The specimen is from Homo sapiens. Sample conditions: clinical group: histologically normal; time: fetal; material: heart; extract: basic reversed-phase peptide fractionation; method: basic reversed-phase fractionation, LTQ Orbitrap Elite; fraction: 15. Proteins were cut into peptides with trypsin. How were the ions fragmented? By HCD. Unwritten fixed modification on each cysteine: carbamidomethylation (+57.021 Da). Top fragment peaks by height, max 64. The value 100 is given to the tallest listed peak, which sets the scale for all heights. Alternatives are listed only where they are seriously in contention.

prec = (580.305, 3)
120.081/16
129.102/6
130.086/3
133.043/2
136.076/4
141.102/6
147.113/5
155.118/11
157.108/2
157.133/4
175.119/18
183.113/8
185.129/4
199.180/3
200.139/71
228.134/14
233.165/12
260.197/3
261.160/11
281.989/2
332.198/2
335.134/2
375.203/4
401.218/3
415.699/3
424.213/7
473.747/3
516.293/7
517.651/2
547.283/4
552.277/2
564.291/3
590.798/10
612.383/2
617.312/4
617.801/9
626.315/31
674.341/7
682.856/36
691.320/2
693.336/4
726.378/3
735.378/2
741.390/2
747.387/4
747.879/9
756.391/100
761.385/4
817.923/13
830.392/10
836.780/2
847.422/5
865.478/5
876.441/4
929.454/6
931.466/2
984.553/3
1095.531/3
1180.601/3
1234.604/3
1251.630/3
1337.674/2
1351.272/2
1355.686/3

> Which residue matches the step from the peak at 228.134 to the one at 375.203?
Gap of 147.069 observed, consistent with residue mass 147.068 for phenylalanine (F).

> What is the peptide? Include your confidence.
1. NIFLASFVHEYSRR (confidence 99%)

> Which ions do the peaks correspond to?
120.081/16 imm. F
129.102/6 ?
130.086/3 ?
133.043/2 ?
136.076/4 imm. Y
141.102/6 ?
147.113/5 ?
155.118/11 ?
157.108/2 y1-H2O
157.133/4 int LA-CO
175.119/18 y1
183.113/8 ?
185.129/4 int LA
199.180/3 ?
200.139/71 a2
228.134/14 b2
233.165/12 int IF-CO
260.197/3 ?
261.160/11 int IF
281.989/2 ?
332.198/2 int FLA
335.134/2 ?
375.203/4 b3
401.218/3 ?
415.699/3 y6-NH3^2
424.213/7 y6^2
473.747/3 y7^2
516.293/7 ?
517.651/2 ?
547.283/4 y8^2
552.277/2 ?
564.291/3 y4-NH3
590.798/10 y9^2
612.383/2 ?
617.312/4 y10-H2O^2
617.801/9 y10-NH3^2
626.315/31 y10^2
674.341/7 y11-NH3^2
682.856/36 y11^2
691.320/2 ?
693.336/4 y5-NH3
726.378/3 ?
735.378/2 ?
741.390/2 ?
747.387/4 y12-H2O^2
747.879/9 y12-NH3^2
756.391/100 y12^2
761.385/4 ?
817.923/13 ?
830.392/10 y6-NH3
836.780/2 ?
847.422/5 y6
865.478/5 ?
876.441/4 ?
929.454/6 y7-NH3
931.466/2 ?
984.553/3 ?
1095.531/3 ?
1180.601/3 y9
1234.604/3 y10-NH3
1251.630/3 y10
1337.674/2 ?
1351.272/2 ?
1355.686/3 ?

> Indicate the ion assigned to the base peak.
You are looking at y12^2 at m/z 756.391, which corresponds to the last 12 residues (FLASFVHEYSRR), charge 2+.

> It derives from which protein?
Alpha-fetoprotein (AFP, P02771), residues 348 to 361.

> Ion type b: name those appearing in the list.
b2 and b3.

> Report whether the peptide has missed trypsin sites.
The number of missed sites is 1: after R13.